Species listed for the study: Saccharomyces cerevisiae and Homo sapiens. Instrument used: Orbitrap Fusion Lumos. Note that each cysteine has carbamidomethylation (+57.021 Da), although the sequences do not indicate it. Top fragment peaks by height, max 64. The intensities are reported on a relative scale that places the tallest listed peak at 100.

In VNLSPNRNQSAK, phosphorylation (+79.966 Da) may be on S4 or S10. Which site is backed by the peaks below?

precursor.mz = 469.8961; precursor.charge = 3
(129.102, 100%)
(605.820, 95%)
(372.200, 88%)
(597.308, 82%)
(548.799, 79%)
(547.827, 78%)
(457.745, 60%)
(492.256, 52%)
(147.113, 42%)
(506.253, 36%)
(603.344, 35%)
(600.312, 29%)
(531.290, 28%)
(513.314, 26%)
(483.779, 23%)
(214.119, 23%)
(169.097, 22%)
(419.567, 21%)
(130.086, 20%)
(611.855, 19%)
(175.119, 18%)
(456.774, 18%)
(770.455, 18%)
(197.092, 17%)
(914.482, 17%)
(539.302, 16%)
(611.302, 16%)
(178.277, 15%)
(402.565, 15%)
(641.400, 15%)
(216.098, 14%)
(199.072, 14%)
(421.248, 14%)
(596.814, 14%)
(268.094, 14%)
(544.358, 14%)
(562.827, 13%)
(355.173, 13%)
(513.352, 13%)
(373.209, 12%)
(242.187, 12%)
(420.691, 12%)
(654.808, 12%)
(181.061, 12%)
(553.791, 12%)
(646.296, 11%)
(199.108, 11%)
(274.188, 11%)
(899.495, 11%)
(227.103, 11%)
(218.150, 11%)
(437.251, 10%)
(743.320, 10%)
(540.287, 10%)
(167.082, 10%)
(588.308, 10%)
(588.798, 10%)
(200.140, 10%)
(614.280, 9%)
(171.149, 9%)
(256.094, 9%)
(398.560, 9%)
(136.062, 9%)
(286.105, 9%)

The site is S4, that is, VNLS[Phospho]PNRNQSAK. There is a fit between y8²⁺ at 457.745 and y8 at 914.482 and S4, and none between y8²⁺ at 457.745 and y8 at 914.482 and S10.

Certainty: high, 99%
Peak labels: 129.102 y1-H2O; 605.820 y11-H3PO4²⁺; 548.799 y10-H3PO4²⁺; 457.745 y8²⁺; 492.256 y9-H3PO4²⁺; 147.113 y1; 214.119 b2; 130.086 y1-NH3; 197.092 b2-NH3; 914.482 y8; 654.808 y11²⁺; 646.296 y11-NH3²⁺; 218.150 y2; 200.140 y2-H2O